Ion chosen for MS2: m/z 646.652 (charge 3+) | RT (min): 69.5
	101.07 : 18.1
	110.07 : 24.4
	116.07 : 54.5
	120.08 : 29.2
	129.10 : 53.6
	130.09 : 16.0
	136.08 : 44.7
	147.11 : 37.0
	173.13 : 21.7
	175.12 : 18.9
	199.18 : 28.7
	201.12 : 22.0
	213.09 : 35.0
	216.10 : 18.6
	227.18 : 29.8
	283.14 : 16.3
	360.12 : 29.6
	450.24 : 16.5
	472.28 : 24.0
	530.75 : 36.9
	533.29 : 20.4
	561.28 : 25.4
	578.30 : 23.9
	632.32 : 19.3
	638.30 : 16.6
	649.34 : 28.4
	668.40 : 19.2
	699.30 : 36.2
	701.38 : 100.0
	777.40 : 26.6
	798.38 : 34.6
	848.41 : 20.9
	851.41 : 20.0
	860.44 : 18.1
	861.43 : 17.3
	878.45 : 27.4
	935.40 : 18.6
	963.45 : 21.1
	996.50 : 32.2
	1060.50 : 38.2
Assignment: QAHLQAQTPDM(ox)PASALDK
Assignment confidence: high
Modifications: oxidation on M11
Theoretical neutral mass: 1936.9313 Da
Share of listed intensity explained: 59%
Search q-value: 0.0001
Source protein: Signal peptidase I (VC_2462, Q9KPB1)
Position in protein: 35-52
Measured neutral mass: 1936.934 Da
Ions assigned:
y7: 701.38
y1-H2O: 129.10
y10: 1060.50
y1: 147.11
y10++: 530.75
internal PD: 213.09
y10-CH4SO: 996.50
internal PDM(ox): 360.12
b6: 649.34
b8: 878.45
b7: 777.40
b5-NH3: 561.28
imm H: 110.07
b5: 578.30
y9: 963.45
y8: 848.41
y5: 533.29
b6-NH3: 632.32
b8-H2O: 860.44
a1: 101.07
b4: 450.24
y1-NH3: 130.09

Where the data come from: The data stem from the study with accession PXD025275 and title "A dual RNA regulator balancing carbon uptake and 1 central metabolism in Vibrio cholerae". The biological source of the sample is Vibrio cholerae O1 biovar El Tor str. N16961. Sample conditions: material: cell lysate immunoprecipitate; genotype: wild type with empty vector control; treatment: anti-FLAG pull-down; medium: LB; time: mid-log phase. Digestion of the proteins employed trypsin. Mass spectrometer Q Exactive Plus, fragmentation HCD.